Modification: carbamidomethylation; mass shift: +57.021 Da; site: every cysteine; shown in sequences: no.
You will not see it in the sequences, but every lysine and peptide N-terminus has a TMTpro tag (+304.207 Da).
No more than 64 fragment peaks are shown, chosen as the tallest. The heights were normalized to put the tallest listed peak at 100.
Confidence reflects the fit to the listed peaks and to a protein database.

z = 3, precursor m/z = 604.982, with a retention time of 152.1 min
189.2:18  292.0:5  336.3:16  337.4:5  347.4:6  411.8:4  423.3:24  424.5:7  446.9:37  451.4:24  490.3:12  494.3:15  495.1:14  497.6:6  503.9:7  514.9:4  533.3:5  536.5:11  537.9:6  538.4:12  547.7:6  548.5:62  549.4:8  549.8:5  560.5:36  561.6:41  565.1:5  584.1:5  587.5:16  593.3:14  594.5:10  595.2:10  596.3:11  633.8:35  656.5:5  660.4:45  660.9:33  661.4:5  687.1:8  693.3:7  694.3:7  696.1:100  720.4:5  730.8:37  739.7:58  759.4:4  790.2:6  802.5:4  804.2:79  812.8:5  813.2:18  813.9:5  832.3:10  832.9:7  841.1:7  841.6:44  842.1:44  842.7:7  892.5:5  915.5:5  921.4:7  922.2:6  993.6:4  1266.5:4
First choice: GDTDQASNILASFGL
Certainty: very likely, 90%
Modifications: only the fixed ones
Explained intensity: 53%
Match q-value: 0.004
Residues the ladder does not order: G1-D4, Q5-A6
Interpreted peaks: 189.2 y(2)+ +GL; 336.3 y(3)+ +F; 423.3 y(4)+ +S; 494.3 y(5)+ +A; 720.4 y(7)+ +IL; 921.4 y(9)+ +SN; 693.3 b(4)+; 892.5 b(6)+ +QA; 446.9 b(6)++; 490.3 b(7)++ +S; 660.4 b(10)++ +NIL; 696.1 b(11)++ +A; 739.7 b(12)++ +S; 813.2 b(13)++ +F; 841.6 b(14)++ +G; 538.4 b(8)-H2O++; 687.1 b(11)-H2O++; 730.8 b(12)-H2O++; 804.2 b(13)-H2O++; 832.3 b(14)-H2O++; 595.2 b(9)-H2O++ or b(9)-NH3++; 424.5 y(4)+ 13C

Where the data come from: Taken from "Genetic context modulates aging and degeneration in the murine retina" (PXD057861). Taxonomy: Mus musculus. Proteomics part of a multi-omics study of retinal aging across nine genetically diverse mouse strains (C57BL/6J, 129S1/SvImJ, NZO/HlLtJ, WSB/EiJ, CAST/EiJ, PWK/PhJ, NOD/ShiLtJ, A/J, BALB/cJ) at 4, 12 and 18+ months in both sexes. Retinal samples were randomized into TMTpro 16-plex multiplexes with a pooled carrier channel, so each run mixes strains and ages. The protease used was trypsin. Acquisition: CID on Orbitrap Eclipse. Expect fragment mass errors of up to 0.5 m/z.